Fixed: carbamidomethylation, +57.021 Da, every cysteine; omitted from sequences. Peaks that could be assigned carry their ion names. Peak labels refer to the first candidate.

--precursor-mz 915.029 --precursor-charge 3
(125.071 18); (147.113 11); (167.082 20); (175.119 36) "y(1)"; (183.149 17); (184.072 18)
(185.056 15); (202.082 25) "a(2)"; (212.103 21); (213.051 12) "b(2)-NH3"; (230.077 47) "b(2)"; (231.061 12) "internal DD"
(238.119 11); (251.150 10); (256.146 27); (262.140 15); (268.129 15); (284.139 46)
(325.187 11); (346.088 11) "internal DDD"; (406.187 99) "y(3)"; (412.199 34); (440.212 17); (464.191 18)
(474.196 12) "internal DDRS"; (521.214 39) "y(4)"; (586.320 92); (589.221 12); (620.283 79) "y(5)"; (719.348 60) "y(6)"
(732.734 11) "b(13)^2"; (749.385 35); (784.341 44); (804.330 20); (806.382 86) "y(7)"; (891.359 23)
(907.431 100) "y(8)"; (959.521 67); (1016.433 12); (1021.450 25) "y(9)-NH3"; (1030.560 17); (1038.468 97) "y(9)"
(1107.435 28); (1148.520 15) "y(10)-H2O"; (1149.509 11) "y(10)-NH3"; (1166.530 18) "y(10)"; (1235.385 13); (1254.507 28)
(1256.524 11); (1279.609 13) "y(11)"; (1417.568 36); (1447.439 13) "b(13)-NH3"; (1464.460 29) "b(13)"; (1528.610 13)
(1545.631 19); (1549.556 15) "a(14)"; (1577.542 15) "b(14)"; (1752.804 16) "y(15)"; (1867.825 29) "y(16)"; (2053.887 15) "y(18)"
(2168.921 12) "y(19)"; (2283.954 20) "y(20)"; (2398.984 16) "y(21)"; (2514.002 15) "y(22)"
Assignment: NDDDDDADDRSDDLQMTSVVDACR, 99%
Modifications: only the fixed ones; Share of listed intensity explained: 56%; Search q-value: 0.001; Precursor neutral mass: 2742.065 Da

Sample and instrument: The study covers Spodoptera frugiperda and Trichoplusia ni. The proteins underwent trypsin digestion. Multiply charged fragments may be listed at their singly charged m/z, since the data were charge-deconvoluted.